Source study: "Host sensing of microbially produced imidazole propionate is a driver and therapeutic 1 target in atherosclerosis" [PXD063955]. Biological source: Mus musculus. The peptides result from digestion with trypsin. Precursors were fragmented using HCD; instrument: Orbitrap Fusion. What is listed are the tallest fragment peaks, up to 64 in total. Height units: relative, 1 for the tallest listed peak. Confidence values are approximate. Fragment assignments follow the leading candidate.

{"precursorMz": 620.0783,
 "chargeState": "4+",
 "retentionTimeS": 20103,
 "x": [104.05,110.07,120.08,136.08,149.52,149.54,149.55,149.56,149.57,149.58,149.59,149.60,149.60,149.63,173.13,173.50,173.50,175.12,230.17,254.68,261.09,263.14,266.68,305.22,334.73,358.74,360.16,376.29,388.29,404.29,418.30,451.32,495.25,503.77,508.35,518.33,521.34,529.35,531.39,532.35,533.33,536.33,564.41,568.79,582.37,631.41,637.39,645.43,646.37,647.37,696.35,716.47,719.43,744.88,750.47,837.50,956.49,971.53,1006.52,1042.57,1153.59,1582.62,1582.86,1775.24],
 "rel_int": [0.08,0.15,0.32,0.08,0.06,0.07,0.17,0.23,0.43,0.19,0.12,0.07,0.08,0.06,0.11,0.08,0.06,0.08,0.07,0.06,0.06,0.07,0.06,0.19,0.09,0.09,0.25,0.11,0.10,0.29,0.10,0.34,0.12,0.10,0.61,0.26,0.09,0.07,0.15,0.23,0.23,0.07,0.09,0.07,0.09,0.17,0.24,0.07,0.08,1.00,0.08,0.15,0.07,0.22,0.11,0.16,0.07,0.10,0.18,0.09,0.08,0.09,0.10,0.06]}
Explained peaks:
* 451.32 = y1 +K(tmtpro)
* 508.35 = y2 +G
* 254.68 = y2++
* 637.39 = y3 +E
* 750.47 = y4 +L
* 837.50 = y5 +S
* 404.29 = b1 +(tmtpro)-V
* 533.33 = b2 +E
* 647.37 = b3 +N
* 1006.52 = b6 +PFD
* 1153.59 = b7 +F
* 376.29 = a1
* 360.16 = internal PFD
* 104.05 = immonium M
* 120.08 = immonium F
* 305.22 = whole tag
Rank 1: (tmtpro)-VENPFDFMENISLEGK(tmtpro) (0.99)
Molecular formula: C99[13C]14H175N21[15N]4O34S | Precursor error: +1.4 ppm | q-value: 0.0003 | Organism: Mus musculus | Measured neutral mass: 2476.284 Da | Order taken from the database: P4-D6, M8-I11